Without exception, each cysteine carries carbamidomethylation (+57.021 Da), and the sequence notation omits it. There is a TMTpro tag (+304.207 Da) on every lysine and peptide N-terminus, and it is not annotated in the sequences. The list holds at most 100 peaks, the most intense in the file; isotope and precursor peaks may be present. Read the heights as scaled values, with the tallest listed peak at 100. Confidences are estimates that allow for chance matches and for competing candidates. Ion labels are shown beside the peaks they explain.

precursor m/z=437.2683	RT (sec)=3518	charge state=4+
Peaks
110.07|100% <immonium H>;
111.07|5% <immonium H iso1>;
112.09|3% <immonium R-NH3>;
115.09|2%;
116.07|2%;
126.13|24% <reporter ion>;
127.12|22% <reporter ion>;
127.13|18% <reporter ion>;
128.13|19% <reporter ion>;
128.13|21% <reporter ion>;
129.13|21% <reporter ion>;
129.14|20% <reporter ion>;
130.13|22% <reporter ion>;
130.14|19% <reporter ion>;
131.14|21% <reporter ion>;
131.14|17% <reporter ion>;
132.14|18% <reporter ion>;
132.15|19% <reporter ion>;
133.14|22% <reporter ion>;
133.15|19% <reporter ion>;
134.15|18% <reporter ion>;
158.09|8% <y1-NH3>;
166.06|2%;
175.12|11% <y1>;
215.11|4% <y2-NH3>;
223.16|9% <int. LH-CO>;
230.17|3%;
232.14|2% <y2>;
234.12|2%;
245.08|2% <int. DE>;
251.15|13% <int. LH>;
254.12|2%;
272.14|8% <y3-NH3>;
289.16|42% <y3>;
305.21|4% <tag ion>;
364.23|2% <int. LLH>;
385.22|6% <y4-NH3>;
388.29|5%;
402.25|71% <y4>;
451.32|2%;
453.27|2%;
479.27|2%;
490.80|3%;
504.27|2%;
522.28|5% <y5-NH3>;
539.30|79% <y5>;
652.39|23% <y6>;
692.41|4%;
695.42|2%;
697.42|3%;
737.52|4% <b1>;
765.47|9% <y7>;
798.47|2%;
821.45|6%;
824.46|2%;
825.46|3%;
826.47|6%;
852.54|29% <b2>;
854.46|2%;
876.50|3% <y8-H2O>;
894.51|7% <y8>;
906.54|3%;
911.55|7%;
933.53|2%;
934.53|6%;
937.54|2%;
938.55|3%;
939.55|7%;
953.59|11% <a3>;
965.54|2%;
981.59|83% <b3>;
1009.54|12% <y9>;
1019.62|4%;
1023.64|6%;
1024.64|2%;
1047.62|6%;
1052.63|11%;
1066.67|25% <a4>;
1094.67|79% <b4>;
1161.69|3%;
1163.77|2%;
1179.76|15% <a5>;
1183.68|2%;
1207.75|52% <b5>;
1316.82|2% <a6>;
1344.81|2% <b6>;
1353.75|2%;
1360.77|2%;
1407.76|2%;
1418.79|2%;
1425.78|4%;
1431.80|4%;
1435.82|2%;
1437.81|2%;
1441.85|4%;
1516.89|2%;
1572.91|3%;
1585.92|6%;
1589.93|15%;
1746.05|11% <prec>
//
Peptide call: KDELLHLGGR
Certainty: almost certain, 99%
Elemental formula: C65[13C]14H134N18[15N]4O21
Mass error: -0.2 ppm
Matched intensity: 86%
Bonds covered: 9 of 9
Neutral mass: 1745.044 Da

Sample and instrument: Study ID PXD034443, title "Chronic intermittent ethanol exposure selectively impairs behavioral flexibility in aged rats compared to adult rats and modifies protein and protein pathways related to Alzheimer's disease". Organism: Rattus norvegicus. Recorded for this sample: material: hippocampus; time: young adult (8 weeks old at start); tmt mix: ethanol gavage and water gavage rats; fraction: 8. The sample was digested using trypsin. Instrument used: Q Exactive HF.